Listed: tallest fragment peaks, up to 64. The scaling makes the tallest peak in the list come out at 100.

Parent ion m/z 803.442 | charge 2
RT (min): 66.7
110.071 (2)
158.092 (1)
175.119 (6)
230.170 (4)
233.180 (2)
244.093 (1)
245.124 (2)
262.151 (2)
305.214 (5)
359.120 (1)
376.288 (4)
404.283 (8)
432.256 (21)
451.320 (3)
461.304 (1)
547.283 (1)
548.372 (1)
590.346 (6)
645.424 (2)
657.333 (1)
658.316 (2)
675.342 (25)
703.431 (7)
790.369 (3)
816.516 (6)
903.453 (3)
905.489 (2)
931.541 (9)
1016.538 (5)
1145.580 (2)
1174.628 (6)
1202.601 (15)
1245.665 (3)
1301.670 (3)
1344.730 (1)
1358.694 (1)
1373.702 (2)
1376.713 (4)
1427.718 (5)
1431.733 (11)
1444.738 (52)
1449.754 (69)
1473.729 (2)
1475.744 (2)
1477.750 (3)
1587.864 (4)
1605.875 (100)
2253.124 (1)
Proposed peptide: [TMTpro]-VGELLDQDAVSR, 99%
Modified residues: a TMTpro tag on the N-terminus | Monoisotopic mass: 1604.8694 Da | Explained intensity: 58% | Backbone bonds with an ion: 11 of 11 | Source protein: ADP-ribosylhydrolase ARH3 (Adprs, F7FP45) | Position in protein: 255-266 | Species: Rattus norvegicus | Neutral mass: 1604.869 Da | Residues whose order the peaks leave open: none
Fragment annotation:
110.071 (2) "n/a"
158.092 (1) "y1-NH3"
175.119 (6) "y1"
230.170 (4) "n/a"
233.180 (2) "n/a"
244.093 (1) "n/a"
245.124 (2) "y2-NH3"
262.151 (2) "y2"
305.214 (5) "tag ion"
359.120 (1) "int DQD"
376.288 (4) "a1"
404.283 (8) "b1"
432.256 (21) "y4"
451.320 (3) "n/a"
461.304 (1) "b2"
547.283 (1) "y5"
548.372 (1) "n/a"
590.346 (6) "b3"
645.424 (2) "n/a"
657.333 (1) "y6-H2O"
658.316 (2) "y6-NH3"
675.342 (25) "y6"
703.431 (7) "b4"
790.369 (3) "y7"
816.516 (6) "b5"
903.453 (3) "y8"
905.489 (2) "n/a"
931.541 (9) "b6"
1016.538 (5) "y9"
1145.580 (2) "y10"
1174.628 (6) "b8"
1202.601 (15) "y11"
1245.665 (3) "b9"
1301.670 (3) "n/a"
1344.730 (1) "b10"
1358.694 (1) "n/a"
1373.702 (2) "n/a"
1376.713 (4) "n/a"
1427.718 (5) "n/a"
1431.733 (11) "n/a"
1444.738 (52) "n/a"
1449.754 (69) "n/a"
1473.729 (2) "n/a"
1475.744 (2) "n/a"
1477.750 (3) "n/a"
1587.864 (4) "n/a"
1605.875 (100) "precursor"
2253.124 (1) "n/a"

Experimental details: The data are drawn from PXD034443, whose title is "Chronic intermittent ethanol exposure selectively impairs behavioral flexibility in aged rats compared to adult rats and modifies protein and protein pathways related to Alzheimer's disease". The biological material was derived from Rattus norvegicus. Conditions of this sample: material: hippocampus; time: young adult (8 weeks old at start); tmt mix: ethanol gavage and water gavage rats; fraction: 18. The digest was prepared with trypsin. The instrument used was Q Exactive HF.